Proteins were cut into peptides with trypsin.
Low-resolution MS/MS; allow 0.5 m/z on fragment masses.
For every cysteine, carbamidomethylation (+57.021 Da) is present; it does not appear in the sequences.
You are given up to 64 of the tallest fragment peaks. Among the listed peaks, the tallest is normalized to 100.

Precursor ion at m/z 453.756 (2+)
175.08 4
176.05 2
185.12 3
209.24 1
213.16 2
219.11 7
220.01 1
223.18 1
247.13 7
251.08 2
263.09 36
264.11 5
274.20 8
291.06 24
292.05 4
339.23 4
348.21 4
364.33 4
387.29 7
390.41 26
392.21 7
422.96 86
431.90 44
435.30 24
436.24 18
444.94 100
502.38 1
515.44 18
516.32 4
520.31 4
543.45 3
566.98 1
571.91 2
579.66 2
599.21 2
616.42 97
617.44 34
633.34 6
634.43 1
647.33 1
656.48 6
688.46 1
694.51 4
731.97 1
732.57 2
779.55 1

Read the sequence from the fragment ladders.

Precursor (2+) at m/z 453.756: neutral mass 905.497 Da.

The y-ion series, read from the C-terminus, with a start of 19.018 (water plus a proton):
y1 175.08: +156.06 = R
y2 274.20: +99.12 = V
y3 387.29: +113.09 = L/I
y4 515.44: +128.15 = K/Q
y5 616.42: +100.98 = T
Between the last y ion and the whole peptide (MH+): 290.08 = an unresolved gap

b series | from N-terminus | start H+ (1.007):
b ion 291.06: +290.05 = an unresolved gap
b ion 392.21: +101.15 = T
b ion 520.31: +128.10 = K/Q
b ion 633.34: +113.03 = L/I
Gap from the last b ion to MH+ - H2O: 255.15 = tentatively R + V, order unknown

These steps get as far as {290.05}T(K/Q)LVR, leaving the gaps open. L = Leu or Ile.

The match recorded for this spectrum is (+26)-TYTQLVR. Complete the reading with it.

The gap of 290.05 is (+26)-TY, calculated 290.127.
Whole peptide: calculated 905.497 Da, measured 905.497.

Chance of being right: 85%
Peak annotations: 175.08 y(1), 263.09 a(2), 274.20 y(2), 291.06 b(2), 364.33 a(3), 387.29 y(3), 390.41 y(6) 2+, 392.21 b(3), 444.94 precursor-H2O 2+, 515.44 y(4), 516.32 y(4) isotope, 520.31 b(4), 616.42 y(5), 617.44 y(5) isotope, 633.34 b(5), 634.43 b(5) isotope